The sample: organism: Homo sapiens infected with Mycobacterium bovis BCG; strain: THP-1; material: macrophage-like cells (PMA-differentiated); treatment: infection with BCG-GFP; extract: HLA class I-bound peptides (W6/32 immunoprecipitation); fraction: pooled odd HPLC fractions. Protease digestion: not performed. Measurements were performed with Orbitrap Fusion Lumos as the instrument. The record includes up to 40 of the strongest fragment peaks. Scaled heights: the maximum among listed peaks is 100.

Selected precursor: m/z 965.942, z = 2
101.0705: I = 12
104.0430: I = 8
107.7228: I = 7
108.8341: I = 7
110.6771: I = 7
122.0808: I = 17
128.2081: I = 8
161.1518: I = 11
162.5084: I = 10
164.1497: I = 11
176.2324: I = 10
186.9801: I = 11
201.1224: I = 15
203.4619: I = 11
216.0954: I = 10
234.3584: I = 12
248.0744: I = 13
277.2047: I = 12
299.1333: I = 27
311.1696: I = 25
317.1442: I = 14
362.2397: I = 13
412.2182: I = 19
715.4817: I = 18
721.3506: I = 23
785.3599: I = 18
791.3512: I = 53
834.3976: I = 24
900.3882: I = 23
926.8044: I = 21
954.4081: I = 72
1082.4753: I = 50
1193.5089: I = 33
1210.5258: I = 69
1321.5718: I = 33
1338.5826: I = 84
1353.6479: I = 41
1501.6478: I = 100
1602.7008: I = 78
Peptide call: ISQTYQQQYGRSLEDD
Certainty: 99%
Cleavages seen: 9 of 15 | From protein: Annexin A4 (ANXA4, P09525) | Residues: 124-139 | Stretches of unproven order: I1-S2, G10-R11, S12-D16
Fragment assignments: immonium Q 101.0705 | b2 201.1224 | internal SQ 216.0954 | internal SQT-H2O 299.1333 | b3-H2O 311.1696 | internal SQT 317.1442 | b4-H2O 412.2182 | b6 721.3506 | y7 791.3512 | y15-H2O^2+ 900.3882 | y8 954.4081 | y9 1082.4753 | y10-NH3 1193.5089 | y10 1210.5258 | y11-NH3 1321.5718 | y11 1338.5826 | b11 1353.6479 | y12 1501.6478 | y13 1602.7008